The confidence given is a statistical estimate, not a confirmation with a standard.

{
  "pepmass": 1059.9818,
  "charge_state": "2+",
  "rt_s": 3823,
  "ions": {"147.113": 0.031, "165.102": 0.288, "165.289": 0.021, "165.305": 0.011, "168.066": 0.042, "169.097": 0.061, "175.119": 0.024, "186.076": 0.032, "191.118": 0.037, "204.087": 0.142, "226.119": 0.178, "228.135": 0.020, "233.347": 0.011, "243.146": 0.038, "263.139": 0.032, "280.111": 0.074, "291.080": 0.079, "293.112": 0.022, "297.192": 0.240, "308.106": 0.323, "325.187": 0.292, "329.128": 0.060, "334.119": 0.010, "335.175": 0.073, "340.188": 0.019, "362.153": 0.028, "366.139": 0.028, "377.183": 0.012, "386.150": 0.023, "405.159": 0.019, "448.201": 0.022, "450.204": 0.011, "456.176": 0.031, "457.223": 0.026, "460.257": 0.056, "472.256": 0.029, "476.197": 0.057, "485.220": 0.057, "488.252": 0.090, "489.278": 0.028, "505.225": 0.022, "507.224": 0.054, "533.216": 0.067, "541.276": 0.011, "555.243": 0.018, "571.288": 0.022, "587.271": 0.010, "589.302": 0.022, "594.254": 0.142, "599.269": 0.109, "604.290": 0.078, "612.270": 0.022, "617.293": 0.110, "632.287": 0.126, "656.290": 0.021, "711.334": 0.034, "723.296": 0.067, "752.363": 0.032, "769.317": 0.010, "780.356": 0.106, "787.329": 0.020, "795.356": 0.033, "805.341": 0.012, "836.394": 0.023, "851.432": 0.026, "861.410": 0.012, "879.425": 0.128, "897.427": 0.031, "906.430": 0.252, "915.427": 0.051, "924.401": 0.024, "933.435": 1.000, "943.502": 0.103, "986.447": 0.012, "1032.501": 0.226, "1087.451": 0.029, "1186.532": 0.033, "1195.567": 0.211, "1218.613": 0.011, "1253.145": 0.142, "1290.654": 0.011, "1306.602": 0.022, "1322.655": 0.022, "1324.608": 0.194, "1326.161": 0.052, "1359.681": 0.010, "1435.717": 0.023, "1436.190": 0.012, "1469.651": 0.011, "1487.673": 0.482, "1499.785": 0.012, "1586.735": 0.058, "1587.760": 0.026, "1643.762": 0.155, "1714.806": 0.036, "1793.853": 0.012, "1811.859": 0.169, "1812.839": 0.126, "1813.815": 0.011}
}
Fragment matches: 147.113 y1; 335.175 y3; 450.204 y4; 507.224 y5; 594.254 y6; 723.296 y7; 933.435 y9; 1032.501 y10; 1195.567 y11; 1324.608 y12; 1487.673 y13; 1586.735 y14; 1643.762 y15; 1714.806 y16; 1811.859 y17; 906.430 y17++; 986.447 y18++; 308.106 b2; 405.159 b3; 476.197 b4; 533.216 b5; 632.287 b6; 795.356 b7; 924.401 b8; 1087.451 b9; 1186.532 b10; 915.427 y9-H2O; 1306.602 y12-H2O; 1469.651 y13-H2O; 1793.853 y17-H2O; 897.427 y17-H2O++; 280.111 a2; 448.201 a4; 505.225 a5; 604.290 a6; 169.097 int(PA); 226.119 int(PAG); 228.135 int(AGV); 263.139 int(VY); 293.112 int(YE); 325.187 int(PAGV); 329.128 int(C(cam)PA); 340.188 int(PLE); 386.150 int(C(cam)PAG); 456.176 int(YEY); 488.252 int(PAGVY); 555.243 int(VYEY); 599.269 int(PLESGD); 617.293 int(PAGVYE)
Best hit: FC(cam)PAGVYEYVPLESGDGMK
How sure: 99%
Modifications: carbamidomethylation on C2 | Theoretical neutral mass: 2117.9438 Da | Error: +2.5 ppm | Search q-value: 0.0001 | Neutral mass: 2117.949 Da

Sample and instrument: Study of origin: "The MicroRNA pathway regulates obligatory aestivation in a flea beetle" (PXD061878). The analysed material came from Psylliodes chrysocephalus. Conditions of this sample: material: whole body, adult females (pool of 4). The protein sample was treated with trypsin for digestion. Instrument and fragmentation method: Q Exactive, HCD.